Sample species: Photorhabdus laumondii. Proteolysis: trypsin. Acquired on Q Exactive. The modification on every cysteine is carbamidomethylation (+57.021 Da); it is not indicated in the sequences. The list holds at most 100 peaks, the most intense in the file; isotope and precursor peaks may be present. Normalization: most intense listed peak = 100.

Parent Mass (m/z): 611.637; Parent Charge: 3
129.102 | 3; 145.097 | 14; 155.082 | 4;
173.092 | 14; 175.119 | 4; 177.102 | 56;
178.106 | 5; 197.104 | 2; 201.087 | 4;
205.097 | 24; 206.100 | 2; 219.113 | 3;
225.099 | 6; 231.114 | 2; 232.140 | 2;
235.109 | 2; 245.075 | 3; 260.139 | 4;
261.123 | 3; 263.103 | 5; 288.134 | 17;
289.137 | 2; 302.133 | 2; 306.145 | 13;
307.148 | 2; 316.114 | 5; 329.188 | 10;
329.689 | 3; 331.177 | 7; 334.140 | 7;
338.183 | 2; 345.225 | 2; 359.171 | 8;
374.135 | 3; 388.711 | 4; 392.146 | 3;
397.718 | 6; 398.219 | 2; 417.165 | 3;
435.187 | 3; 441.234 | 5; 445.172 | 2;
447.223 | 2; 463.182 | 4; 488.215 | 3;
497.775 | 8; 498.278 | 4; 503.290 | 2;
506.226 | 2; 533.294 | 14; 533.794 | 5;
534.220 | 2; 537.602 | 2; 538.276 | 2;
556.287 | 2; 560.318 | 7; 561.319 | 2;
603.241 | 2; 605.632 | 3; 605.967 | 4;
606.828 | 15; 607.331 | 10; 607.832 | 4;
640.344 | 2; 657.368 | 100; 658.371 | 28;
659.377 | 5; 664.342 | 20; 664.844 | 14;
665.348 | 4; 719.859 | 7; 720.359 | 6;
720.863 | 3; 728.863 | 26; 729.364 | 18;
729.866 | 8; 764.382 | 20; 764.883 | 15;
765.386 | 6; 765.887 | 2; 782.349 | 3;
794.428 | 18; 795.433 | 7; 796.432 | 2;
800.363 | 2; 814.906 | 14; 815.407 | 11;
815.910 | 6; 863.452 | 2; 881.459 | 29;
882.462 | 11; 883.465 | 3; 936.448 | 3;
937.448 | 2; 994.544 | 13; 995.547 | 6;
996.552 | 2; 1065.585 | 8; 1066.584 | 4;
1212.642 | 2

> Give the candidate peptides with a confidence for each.
GFTAEDFALSHPGGTLGR
Confidence: 0.99
Lower-ranked matches: n/a

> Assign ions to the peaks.
145.097,TA-CO internal
155.082,PG internal
173.092,TA internal
175.119,y_1
177.102,a_2
178.106,a_2 13C
197.104,SH-CO internal
201.087,AE internal
205.097,b_2
206.100,b_2 13C
219.113,FA internal
225.099,SH internal
232.140,y_2
235.109,DF-CO internal
245.075,ED internal
263.103,DF internal
288.134,b_3-H2O
289.137,b_3-H2O 13C
302.133,TAE internal
306.145,b_3
307.148,b_3 13C
316.114,AED internal
329.188,y_7++
329.689,y_7++ 13C
334.140,DFA internal
338.183,LSH internal
345.225,y_3
359.171,b_4-H2O
374.135,EDF-H2O internal
388.711,y_8-H2O++
392.146,EDF internal
397.718,y_8++
398.219,y_8++ 13C
417.165,TAED internal
441.234,y_9++
447.223,DFAL internal
463.182,AEDF internal
488.215,b_5-H2O
497.775,y_10++
498.278,y_10++ 13C
503.290,y_5
506.226,b_5
533.294,y_11++
533.794,y_11++ 13C
560.318,y_6
561.319,y_6 13C
603.241,b_6-H2O
605.632,precursor-H2O+++
605.967,precursor-H2O+++ 13C
606.828,y_12++
607.331,y_12++ 13C
607.832,y_12++ 13C2
640.344,y_7-NH3
657.368,y_7
658.371,y_7 13C
659.377,y_7 13C2
664.342,y_13++
664.844,y_13++ 13C
665.348,y_13++ 13C2
719.859,y_14-H2O++
720.359,y_14-H2O++ 13C
720.863,y_14-H2O++ 13C2
728.863,y_14++
729.364,y_14++ 13C
729.866,y_14++ 13C2
764.382,y_15++
764.883,y_15++ 13C
765.386,y_15++ 13C2
765.887,y_15++ 13C3
794.428,y_8
795.433,y_8 13C
796.432,y_8 13C2
814.906,y_16++
815.407,y_16++ 13C
815.910,y_16++ 13C2
863.452,y_9-H2O
881.459,y_9
882.462,y_9 13C
883.465,y_9 13C2
994.544,y_10
995.547,y_10 13C
996.552,y_10 13C2
1065.585,y_11
1066.584,y_11 13C
1212.642,y_12

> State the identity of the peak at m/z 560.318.
The signal at m/z 560.318 is annotated y_6: the last 6 residues (GGTLGR), charge 1+.

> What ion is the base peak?
The peak at m/z 657.368 is assigned to y_7, which represents the last 7 residues (PGGTLGR), charge 1+.